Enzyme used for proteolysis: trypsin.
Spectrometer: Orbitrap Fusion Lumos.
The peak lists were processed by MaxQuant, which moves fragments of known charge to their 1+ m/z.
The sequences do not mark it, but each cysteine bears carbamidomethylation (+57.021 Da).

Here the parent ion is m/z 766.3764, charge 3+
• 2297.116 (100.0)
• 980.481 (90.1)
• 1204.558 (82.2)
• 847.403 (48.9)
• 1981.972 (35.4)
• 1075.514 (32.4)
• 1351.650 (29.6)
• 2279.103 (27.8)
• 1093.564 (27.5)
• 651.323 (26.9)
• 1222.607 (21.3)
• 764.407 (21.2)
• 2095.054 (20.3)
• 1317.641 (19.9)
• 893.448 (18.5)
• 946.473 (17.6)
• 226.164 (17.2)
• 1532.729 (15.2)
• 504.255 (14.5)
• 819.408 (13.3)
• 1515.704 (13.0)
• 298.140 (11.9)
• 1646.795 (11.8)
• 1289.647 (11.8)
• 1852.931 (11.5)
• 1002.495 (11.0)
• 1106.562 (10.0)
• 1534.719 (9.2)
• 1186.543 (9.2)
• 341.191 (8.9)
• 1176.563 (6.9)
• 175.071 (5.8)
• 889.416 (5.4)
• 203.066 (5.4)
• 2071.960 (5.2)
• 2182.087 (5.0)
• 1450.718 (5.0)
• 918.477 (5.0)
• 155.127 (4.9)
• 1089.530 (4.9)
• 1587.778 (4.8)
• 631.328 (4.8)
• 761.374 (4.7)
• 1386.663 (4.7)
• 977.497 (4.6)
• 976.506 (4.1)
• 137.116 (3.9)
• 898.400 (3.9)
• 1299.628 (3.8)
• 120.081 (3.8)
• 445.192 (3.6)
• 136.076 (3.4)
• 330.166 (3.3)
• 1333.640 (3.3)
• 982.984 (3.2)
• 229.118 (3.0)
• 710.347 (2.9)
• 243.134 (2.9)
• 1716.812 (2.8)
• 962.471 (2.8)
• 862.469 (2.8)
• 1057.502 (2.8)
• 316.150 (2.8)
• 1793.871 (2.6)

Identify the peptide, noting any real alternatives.
DSIEK(+8.01)EHVEEISELFYDAK(+8.01) (99%)

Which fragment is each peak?
imm F 120.081 | imm Y 136.076 | y1-H2O 137.116 | y1 155.127 | a2 175.071 | b2 203.066 | y2 226.164 | int VE 229.118 | int IE 243.134 | b3-H2O 298.140 | b3 316.150 | int SIE 330.166 | y3 341.191 | b4 445.192 | y4 504.255 | y5 651.323 | b6 710.347 | y6 764.407 | a7 819.408 | b7 847.403 | y7 893.448 | a8 918.477 | b8 946.473 | y8-H2O 962.471 | y8 980.481 | y16-NH3++ 982.984 | b9-H2O 1057.502 | b9 1075.514 | y9 1093.564 | a10 1176.563 | b10-H2O 1186.543 | b10 1204.558 | y10 1222.607 | a11 1289.647 | b11-H2O 1299.628 | b11 1317.641 | y11-H2O 1333.640 | y11 1351.650 | b12-H2O 1386.663 | y12 1450.718 | b13-H2O 1515.704 | y13 1587.778 | b14 1646.795 | y14 1716.812 | b15 1793.871 | y15 1852.931 | y16 1981.972 | b17 2071.960 | y17 2095.054 | y18 2182.087 | precursor 2297.116

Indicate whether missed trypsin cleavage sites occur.
Missed cleavages: none.

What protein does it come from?
RuvB-like 1 (RUVBL1, Q9Y265), residues 423 to 441.

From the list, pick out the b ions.
b2, b3, b4, b6, b7, b8, b9, b10, b11, b14, b15 and b17.